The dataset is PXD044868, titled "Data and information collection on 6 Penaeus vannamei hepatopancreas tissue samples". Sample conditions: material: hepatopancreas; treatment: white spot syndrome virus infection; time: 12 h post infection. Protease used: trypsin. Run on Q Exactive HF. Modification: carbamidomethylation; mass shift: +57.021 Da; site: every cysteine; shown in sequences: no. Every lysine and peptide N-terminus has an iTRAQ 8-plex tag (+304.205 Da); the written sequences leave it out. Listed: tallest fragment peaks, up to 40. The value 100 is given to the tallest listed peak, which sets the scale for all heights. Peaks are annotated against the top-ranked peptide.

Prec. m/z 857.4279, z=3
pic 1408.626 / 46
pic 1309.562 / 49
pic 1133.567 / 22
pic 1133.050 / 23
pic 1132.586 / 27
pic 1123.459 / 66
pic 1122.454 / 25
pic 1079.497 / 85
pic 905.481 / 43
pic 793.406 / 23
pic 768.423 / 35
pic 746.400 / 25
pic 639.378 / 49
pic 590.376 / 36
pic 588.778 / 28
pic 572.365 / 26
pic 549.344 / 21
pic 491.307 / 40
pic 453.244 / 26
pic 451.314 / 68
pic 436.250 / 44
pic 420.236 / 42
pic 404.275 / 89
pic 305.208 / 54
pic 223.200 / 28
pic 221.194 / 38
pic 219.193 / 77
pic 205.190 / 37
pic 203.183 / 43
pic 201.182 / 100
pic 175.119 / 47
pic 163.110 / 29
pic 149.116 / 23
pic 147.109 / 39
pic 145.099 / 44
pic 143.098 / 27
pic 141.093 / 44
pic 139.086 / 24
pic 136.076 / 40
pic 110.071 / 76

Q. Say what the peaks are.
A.
| m/z | ion |
|---|---|
| 451.314 | y1 +K |
| 639.378 | y3 +GM |
| 768.423 | y4 +E |
| 905.481 | y5 +H |
| 453.244 | y5(2+) |
| 746.400 | y10(2+) |
| 436.250 | b1 +M |
| 793.406 | b4 +IED |
| 1079.497 | b7 +GND |
| 110.071 | Imm-H |
| 136.076 | Imm-Y |

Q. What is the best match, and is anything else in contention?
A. MIEDGNDPYVNIHEGMK [almost certain, 99%]

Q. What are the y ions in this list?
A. y1, y3, y4, y5 and y10.

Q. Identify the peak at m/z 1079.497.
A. For m/z 1079.497, the assignment is b7: the first 7 residues (MIEDGND), charge 1+.

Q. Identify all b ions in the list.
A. b1, b4 and b7.